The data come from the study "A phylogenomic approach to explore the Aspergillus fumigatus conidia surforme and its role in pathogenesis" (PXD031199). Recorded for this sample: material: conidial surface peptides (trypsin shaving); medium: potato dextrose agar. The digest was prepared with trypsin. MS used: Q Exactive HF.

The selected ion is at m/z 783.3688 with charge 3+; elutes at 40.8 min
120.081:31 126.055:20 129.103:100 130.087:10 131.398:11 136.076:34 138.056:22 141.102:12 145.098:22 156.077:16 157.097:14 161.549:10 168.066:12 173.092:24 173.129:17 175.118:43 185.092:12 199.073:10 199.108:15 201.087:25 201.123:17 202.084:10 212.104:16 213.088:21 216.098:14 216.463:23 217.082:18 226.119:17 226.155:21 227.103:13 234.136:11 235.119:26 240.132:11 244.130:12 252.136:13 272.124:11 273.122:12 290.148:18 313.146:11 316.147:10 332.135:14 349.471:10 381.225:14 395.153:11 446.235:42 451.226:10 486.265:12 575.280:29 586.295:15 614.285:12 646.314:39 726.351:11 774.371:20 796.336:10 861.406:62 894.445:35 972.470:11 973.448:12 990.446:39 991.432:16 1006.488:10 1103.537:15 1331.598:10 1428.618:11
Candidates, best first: {"ANKATAESEAASNLESQAEGVDR": 0.99}
Modified residues: none | Chemical formula: C93H154N30O41 | Monoisotopic mass: 2347.0888 Da | Mass error: -1.8 ppm | Explained intensity: 32% | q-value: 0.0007 | Observed mass: 2347.085 Da | Specificity: one end was not made by the enzyme
What each peak is: 175.118: y1; 226.119: int ATA-H2O; 244.130: int ATA; 272.124: int EAA; 273.122: y2-NH3; 290.148: y2; 446.235: y4; 486.265: b5; 575.280: y5; 614.285: b13-H2O++; 646.314: y6; 774.371: y7; 861.406: y8; 973.448: b10; 990.446: y9; 1103.537: y10